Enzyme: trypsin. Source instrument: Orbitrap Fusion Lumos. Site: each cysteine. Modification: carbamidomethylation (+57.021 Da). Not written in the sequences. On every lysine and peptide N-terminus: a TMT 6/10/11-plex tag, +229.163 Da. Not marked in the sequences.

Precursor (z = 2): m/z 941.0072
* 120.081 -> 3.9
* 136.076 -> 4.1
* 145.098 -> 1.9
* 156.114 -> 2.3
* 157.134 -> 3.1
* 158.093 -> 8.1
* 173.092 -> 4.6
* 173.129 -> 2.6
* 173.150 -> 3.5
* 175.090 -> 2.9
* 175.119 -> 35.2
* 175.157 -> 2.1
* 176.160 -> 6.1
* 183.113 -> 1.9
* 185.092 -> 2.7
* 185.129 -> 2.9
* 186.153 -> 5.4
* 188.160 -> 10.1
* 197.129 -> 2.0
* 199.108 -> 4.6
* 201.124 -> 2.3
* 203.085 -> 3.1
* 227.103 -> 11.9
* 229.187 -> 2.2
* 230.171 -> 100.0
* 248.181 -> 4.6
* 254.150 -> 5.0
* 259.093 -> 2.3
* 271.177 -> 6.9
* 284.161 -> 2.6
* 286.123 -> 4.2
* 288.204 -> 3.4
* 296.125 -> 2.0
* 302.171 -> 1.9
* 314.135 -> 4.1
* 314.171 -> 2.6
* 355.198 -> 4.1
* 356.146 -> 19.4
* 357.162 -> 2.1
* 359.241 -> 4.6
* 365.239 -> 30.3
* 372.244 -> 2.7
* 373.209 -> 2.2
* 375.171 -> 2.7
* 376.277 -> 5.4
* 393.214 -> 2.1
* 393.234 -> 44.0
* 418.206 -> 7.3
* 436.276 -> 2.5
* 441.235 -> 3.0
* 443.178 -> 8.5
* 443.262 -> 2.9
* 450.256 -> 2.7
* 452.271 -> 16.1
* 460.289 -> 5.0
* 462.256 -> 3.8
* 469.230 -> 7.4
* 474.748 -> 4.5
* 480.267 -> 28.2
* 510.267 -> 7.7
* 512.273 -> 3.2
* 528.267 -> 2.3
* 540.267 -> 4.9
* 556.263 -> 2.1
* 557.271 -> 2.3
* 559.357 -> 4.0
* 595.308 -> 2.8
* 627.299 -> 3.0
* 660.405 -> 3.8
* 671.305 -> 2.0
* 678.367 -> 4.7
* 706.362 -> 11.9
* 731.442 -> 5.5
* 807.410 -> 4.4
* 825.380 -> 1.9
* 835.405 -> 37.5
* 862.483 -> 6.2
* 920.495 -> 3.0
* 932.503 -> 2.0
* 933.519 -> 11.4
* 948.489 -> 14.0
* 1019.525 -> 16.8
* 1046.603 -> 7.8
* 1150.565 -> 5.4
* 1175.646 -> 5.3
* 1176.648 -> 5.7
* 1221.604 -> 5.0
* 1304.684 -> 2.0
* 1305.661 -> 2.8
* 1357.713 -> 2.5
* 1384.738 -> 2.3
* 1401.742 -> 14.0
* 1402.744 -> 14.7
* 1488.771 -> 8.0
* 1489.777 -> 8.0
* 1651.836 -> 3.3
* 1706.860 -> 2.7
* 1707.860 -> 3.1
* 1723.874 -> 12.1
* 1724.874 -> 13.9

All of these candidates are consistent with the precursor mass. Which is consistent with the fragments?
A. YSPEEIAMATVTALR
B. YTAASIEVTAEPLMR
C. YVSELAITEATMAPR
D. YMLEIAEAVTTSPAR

A: YSPEEIAMATVTALR. Matched b and y fragment ions: 22 for A, 4 for B, 4 for C and 5 for D.

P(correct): 99%
Assigned peaks: {"immonium Y": 136.076, "internal-AT-CO": 145.098, "internal-IA-CO": 157.134, "y1-NH3": 158.093, "internal-AT": 173.092, "internal-TV-CO": 173.129, "internal-AM-CO": 175.090, "y1": 175.119, "internal-TV-H2O": 183.113, "internal-SP": 185.092, "internal-IA": 185.129, "internal-PE-CO": 199.108, "internal-TV": 201.124, "internal-AM": 203.085, "internal-PE": 227.103, "tag ion": 230.171, "internal-EE": 259.093, "y2-NH3": 271.177, "internal-TVT-H2O": 284.161, "y2": 288.204, "internal-SPE-H2O": 296.125, "internal-TVT": 302.171, "internal-SPE": 314.135, "internal-EIA": 314.171, "internal-PEE": 356.146, "y3": 359.241, "a1": 365.239, "internal-ATVT": 373.209, "internal-AMAT": 375.171, "b1": 393.234, "internal-SPEE": 443.178, "y4-NH3": 443.262, "a2": 452.271, "y4": 460.289, "b2-H2O": 462.256, "internal-PEEI": 469.230, "b2": 480.267, "internal-PEEIA": 540.267, "y5": 559.357, "y6": 660.405, "internal-PEEIAM": 671.305, "a4": 678.367, "b4": 706.362, "y7": 731.442, "a5": 807.410, "b5": 835.405, "y8": 862.483, "a6": 920.495, "y9": 933.519, "b6": 948.489, "b7": 1019.525, "y10": 1046.603, "b8": 1150.565, "y11": 1175.646, "y11 M+1": 1176.648, "b9": 1221.604, "y12": 1304.684, "y13": 1401.742, "y13 M+1": 1402.744, "y14": 1488.771, "y14 M+1": 1489.777}